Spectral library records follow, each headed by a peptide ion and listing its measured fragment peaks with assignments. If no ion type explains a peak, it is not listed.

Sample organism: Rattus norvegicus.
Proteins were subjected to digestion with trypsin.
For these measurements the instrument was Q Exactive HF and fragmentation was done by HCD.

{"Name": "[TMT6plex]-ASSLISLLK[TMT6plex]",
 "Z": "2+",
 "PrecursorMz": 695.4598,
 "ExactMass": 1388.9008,
 "msms": [[1089.72,22,"y8"],[1014.64,15,"b8"],[1002.68,10,"y7"],[901.56,24,"b7"],[883.55,12,"b7-H2O"],[802.56,32,"y5"],[788.48,31,"b6"],[770.46,9,"b6-H2O"],[701.44,49,"b5"],[689.48,46,"y4"],[686.95,8,"parent-NH3^2"],[686.46,18,"parent-H2O^2"],[602.45,20,"y3"],[588.36,42,"b4"],[489.36,38,"y2"],[475.27,30,"b3"],[388.24,19,"b2"],[376.28,92,"y1"],[301.21,37,"b1"],[273.21,14,"a1"],[230.17,100,"intact tag"]]}
Posterior probability: 99%

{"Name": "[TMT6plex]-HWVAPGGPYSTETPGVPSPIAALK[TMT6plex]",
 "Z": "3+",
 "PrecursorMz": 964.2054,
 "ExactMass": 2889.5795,
 "msms": [[1612.78,7,"b13"],[1594.81,6,"b13-H2O"],[1511.77,6,"b12"],[1278.81,29,"y11"],[1194.62,8,"b9"],[1025.66,100,"y8"],[883.94,7,"b15^2"],[841.58,19,"y6"],[806.91,13,"b13^2"],[797.90,9,"b13-H2O^2"],[756.38,10,"b12^2"],[747.37,8,"b12-H2O^2"],[723.42,59,"b4"],[682.85,9,"b11-H2O^2"],[652.38,25,"b3"],[641.33,6,"b10^2"],[639.90,12,"y11^2"],[632.34,6,"b10-H2O^2"],[631.44,19,"y4"],[597.82,11,"b9^2"],[560.40,16,"y3"],[553.31,9,"b2"],[513.33,14,"y8^2"],[489.36,15,"y2"],[421.29,16,"y6^2"],[376.28,36,"y1"],[367.23,9,"b1"],[254.15,8,"int. PGV"],[230.17,23,"intact tag"],[159.09,6,"imm W"],[155.08,13,"int. PG"],[136.08,8,"imm Y"],[110.07,7,"imm H"]]}
Posterior probability: 99%

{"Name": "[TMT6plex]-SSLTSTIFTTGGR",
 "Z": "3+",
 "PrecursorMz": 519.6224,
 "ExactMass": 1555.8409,
 "msms": [[919.53,7,"b7"],[806.45,38,"b6"],[788.44,38,"b6-H2O"],[751.42,13,"y7"],[705.40,20,"b5"],[687.39,24,"b5-H2O"],[638.33,100,"y6"],[620.31,12,"y6-H2O"],[618.37,27,"b4"],[600.36,8,"b4-H2O"],[517.32,36,"b3"],[491.26,54,"y5"],[404.23,18,"b2"],[390.21,32,"y4"],[289.16,18,"y3"],[230.17,43,"intact tag"],[175.12,33,"y1"],[158.09,11,"y1-NH3"],[120.08,60,"imm F"]]}
Posterior probability: 99%

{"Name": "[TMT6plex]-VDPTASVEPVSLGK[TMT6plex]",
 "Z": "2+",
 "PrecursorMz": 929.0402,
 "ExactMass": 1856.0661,
 "msms": [[1528.84,7,"y13"],[1481.81,1,"b13"],[1424.79,2,"b12"],[1413.82,40,"y12"],[1395.82,1,"y12-H2O"],[1311.71,3,"b11"],[1224.68,3,"b10"],[1215.72,4,"y10"],[1144.68,8,"y9"],[1057.65,5,"y8"],[1028.55,17,"b8"],[958.58,10,"y7"],[920.04,9,"parent-H2O^2"],[899.50,6,"b7"],[881.49,3,"b7-H2O"],[829.54,31,"y6"],[800.43,5,"b6"],[782.43,2,"b6-H2O"],[713.41,7,"b5"],[685.41,2,"a5"],[642.37,4,"b4"],[633.41,12,"y4"],[585.29,2,"int. PTASVE"],[546.38,6,"y3"],[444.27,100,"b2"],[433.30,14,"y2"],[376.28,8,"y1"],[329.24,16,"b1"],[301.24,7,"a1"],[230.17,22,"intact tag"]]}
Posterior probability: 99%